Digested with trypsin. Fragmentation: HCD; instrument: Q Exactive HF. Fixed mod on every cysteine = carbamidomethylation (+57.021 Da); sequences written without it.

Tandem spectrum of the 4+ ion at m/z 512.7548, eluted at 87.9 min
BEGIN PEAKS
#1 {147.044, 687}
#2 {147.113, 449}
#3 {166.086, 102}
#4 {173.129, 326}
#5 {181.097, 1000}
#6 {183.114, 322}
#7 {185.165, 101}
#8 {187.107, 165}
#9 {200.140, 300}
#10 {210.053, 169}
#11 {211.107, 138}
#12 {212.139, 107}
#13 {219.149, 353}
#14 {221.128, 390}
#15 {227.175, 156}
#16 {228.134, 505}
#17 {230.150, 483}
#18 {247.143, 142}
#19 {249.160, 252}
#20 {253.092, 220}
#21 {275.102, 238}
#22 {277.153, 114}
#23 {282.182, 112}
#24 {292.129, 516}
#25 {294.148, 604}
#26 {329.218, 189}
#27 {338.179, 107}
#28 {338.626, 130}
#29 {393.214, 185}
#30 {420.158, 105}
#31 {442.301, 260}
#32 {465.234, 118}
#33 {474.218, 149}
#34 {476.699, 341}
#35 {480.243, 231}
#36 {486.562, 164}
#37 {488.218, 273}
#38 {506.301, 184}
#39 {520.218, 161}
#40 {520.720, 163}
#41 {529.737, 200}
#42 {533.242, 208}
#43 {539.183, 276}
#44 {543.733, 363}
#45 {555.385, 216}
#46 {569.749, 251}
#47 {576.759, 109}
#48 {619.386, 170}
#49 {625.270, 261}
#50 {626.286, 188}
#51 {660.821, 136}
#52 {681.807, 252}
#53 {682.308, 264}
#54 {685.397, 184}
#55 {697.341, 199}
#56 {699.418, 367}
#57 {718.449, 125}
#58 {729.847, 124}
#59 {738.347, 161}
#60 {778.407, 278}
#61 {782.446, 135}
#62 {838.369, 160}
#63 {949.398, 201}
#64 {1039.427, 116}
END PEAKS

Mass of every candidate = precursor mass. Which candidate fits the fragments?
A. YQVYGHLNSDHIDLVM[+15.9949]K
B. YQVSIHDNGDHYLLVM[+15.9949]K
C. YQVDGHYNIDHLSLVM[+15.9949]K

B
Matches among the b and y ions: 5 for A, 9 for B and 5 for C.

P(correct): 0.99
Fragment matches: y1+ +K 147.113 | y2+ +M[+15.9949] 294.148 | y3+ +V 393.214 | y4+ +L 506.301 | y5+ +L 619.386 | y6+ +Y 782.446 | y11++ 660.821 | y12+++ +H 486.562 | b2+ +YQ 292.129 | y2-CH4SO+ 230.150 | y3-CH4SO+ 329.218 | y4-CH4SO+ 442.301 | y5-CH4SO+ 555.385 | y6-CH4SO+ 718.449 | b2-NH3+ 275.102 | b11-NH3++ 625.270